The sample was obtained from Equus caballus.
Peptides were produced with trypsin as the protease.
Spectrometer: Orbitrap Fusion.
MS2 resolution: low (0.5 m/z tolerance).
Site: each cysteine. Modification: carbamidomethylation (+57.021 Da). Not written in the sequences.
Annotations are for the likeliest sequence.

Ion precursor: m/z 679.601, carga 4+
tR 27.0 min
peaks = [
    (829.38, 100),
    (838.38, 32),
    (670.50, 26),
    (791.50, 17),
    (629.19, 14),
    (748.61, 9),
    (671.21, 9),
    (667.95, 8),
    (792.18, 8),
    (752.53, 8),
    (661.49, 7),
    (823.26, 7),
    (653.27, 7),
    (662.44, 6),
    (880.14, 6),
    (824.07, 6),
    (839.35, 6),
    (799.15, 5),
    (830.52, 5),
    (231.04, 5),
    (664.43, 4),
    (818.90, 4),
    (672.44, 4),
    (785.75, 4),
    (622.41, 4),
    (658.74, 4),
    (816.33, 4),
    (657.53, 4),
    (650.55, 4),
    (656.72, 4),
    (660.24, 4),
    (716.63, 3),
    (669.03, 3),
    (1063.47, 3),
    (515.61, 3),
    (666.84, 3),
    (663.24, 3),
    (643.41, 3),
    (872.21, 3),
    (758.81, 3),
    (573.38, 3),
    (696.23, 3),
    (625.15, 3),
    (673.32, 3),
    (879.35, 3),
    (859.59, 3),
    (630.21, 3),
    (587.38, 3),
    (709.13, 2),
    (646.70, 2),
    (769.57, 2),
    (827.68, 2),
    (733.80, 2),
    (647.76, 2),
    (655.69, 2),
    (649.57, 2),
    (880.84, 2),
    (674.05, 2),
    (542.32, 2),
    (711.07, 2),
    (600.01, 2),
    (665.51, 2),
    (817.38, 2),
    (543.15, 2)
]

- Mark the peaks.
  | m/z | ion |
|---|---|
| 752.53 | y14++ |
| 667.95 | y18+++ |
| 748.61 | y20+++ |
| 829.38 | y22+++ |
| 231.04 | b2 |
| 791.50 | b14-H2O++ or y21+++ |

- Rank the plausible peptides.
  TELENKLQQQSTQAAQELAAEKEK
Posterior probability: 99%